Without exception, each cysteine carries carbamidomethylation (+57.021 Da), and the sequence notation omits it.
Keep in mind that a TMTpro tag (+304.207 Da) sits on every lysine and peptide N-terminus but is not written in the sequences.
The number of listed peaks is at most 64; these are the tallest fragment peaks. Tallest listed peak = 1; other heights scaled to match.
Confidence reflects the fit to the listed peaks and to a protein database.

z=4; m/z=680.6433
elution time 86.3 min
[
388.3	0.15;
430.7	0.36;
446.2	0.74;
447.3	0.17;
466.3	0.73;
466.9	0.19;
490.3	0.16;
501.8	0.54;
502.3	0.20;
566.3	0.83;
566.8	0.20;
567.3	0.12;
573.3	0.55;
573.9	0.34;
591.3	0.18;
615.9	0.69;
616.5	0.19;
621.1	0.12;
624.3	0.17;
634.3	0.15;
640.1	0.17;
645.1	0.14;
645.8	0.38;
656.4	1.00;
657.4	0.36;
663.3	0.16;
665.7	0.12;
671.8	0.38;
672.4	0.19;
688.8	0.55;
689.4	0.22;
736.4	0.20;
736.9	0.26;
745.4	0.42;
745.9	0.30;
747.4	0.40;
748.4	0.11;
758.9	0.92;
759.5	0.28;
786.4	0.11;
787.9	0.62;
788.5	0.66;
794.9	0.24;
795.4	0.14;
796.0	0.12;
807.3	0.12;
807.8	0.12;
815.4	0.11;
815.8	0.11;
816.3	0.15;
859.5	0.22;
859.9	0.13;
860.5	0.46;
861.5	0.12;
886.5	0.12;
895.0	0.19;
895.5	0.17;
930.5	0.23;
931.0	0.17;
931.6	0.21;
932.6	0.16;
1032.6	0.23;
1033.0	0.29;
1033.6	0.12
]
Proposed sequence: AEELIAAEVENTGKPIGLTR
Certainty: near certain, 99%
Alternatives: none
PTMs: only the fixed ones
Precursor error: +1.0 ppm
Bond coverage: 11 of 19
Organism: Streptomyces formicae
Order not shown by the fragments: A1-E3, E10-T12, P15-I16, G17-R20
Peak labels:
446.2 → y_4
447.3 → y_4 isotope
573.3 → y_13^3 or y_8^2
634.3 → b_3
656.4 → y_6
657.4 → y_6 isotope
745.4 → y_11^2
747.4 → b_4
748.4 → b_4 isotope
787.9 → b_12^2
794.9 → y_12^2
816.3 → b_13^2
859.5 → y_13^2
860.5 → b_5
861.5 → b_5 isotope
895.0 → y_14^2
930.5 → y_15^2
1032.6 → b_14^2

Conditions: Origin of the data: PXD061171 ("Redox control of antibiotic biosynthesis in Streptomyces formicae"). Source species: Streptomyces formicae. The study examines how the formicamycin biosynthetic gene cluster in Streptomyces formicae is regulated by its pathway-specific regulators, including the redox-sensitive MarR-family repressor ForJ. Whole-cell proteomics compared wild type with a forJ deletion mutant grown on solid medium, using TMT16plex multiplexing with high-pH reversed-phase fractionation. Conditions of this sample: material: whole-cell biomass; medium: SFM agar; time: 5 days growth. The protein sample was treated with trypsin for digestion. Acquisition: CID on Orbitrap Eclipse. Fragment tolerance: 0.5 m/z.